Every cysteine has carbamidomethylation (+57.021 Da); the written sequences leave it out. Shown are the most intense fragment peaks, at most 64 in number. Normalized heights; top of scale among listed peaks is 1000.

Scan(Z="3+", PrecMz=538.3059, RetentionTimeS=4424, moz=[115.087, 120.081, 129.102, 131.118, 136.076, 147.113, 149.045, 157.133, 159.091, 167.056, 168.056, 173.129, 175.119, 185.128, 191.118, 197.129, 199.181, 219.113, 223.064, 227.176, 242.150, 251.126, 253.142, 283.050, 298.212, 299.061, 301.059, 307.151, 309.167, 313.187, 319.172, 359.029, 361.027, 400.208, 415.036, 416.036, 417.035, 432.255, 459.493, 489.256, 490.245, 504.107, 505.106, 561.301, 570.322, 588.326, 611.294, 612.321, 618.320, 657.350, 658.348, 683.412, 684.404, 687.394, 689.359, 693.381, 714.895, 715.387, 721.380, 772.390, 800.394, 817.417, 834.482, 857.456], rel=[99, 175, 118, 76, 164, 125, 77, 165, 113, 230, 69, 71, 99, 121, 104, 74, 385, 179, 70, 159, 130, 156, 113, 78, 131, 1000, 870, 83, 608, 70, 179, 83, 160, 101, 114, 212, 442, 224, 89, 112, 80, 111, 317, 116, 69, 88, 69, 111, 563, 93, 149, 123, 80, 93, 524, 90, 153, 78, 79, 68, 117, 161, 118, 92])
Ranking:
- IIALQSGLQAGELSGR	0.99
Formula: C69H121N21O23
Theoretical neutral mass: 1611.8944 Da
Precursor error: +0.9 ppm
Explained intensity: 28%
Protein match: Class E basic helix-loop-helix protein 40 (BHLHE40, O14503)
Protein positions: 118-133
Neutral mass: 1611.896 Da
Stretches of unproven order: L4-G7, S14-G15
Annotation:
y1: 175.119
a2: 199.181
b2: 227.176
b3: 298.212
internal ALQ: 313.187
y3: 319.172
y8-H2O(2+): 400.208
y4: 432.255
y5: 561.301
y6: 618.320
y13(2+): 658.348
b7: 683.412
y7: 689.359
y8-NH3: 800.394
y8: 817.417

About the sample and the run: Sample source (organism): Homo sapiens. The sample: strain: U2OS; treatment: hydroxyurea; time: 2 h; extract: His10-SUMO-2 conjugate purification (denaturing). For digestion, trypsin was used. Tandem mass spectra were obtained by HCD.